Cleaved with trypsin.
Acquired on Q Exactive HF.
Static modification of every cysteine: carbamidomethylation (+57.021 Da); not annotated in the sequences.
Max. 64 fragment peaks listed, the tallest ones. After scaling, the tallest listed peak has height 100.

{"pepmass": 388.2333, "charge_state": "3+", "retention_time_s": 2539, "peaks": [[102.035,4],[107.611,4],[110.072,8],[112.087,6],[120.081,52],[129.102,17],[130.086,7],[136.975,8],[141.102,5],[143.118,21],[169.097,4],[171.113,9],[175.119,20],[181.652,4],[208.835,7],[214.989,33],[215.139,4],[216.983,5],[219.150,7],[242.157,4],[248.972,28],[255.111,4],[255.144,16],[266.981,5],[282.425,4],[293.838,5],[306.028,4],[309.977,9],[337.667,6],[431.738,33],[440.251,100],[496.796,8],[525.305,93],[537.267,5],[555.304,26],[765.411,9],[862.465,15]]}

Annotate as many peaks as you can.
y1 175.119 | y4 555.304 | y7^2+ 440.251 | y7^3+ 293.838 | y8^2+ 496.796 | y9^2+ 525.305 | b2 171.113 | y2-NH3 255.144 | y6-NH3 765.411 | y7-NH3 862.465 | y7-NH3^2+ 431.738 | a2 143.118 | int PA-CO 141.102 | int PA 169.097 | imm(R-NH3) 112.087

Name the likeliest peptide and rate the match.
LGLPARPWPR
Est. probability: 99%